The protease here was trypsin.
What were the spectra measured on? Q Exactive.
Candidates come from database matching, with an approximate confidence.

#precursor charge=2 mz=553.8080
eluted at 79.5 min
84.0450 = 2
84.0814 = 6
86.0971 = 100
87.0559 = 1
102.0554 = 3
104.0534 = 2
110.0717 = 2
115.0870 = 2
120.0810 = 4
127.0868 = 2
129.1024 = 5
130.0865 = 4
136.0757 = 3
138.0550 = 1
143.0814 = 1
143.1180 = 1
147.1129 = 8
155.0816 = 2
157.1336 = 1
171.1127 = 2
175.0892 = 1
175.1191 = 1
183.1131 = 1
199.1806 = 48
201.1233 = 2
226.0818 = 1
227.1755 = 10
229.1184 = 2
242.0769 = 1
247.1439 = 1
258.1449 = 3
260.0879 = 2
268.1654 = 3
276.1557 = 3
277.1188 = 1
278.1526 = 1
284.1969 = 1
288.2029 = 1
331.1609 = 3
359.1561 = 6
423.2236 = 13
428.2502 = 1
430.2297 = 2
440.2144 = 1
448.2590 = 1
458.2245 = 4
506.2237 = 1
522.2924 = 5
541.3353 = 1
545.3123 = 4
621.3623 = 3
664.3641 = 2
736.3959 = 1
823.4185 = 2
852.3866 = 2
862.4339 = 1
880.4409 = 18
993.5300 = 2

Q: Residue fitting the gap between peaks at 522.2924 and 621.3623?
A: For a gap of 99.0699, the match is valine (V), with residue mass 99.0684.

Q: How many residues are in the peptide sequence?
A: Peptide length = 10 residues.

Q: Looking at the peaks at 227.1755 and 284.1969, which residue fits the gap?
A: The step is 57.0214; glycine (G) has residue mass 57.0215 and matches it.

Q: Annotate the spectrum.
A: 147.1129 = y1 +K; 276.1557 = y2 +E; 423.2236 = y3 +F; 522.2924 = y4 +V; 621.3623 = y5 +V; 823.4185 = y7 +SD; 880.4409 = y8 +G; 993.5300 = y9 +L; 227.1755 = b2 +LL; 284.1969 = b3 +G; 129.1024 = y1-H2O; 130.0865 = y1-NH3; 258.1449 = y2-H2O; 862.4339 = y8-H2O; 199.1806 = a2; 143.1180 = int LG-CO; 171.1127 = int LG; 242.0769 = int GSD-H2O; 247.1439 = int VF; 260.0879 = int GSD; 277.1188 = int FE; 359.1561 = int GSDV; 84.0450 = immonium E-H2O; 84.0814 = immonium K-NH3; 86.0971 = immonium L/I; 102.0554 = immonium E; 120.0810 = immonium F

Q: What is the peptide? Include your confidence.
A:
1. LLGSDVVFEK [high, 99%]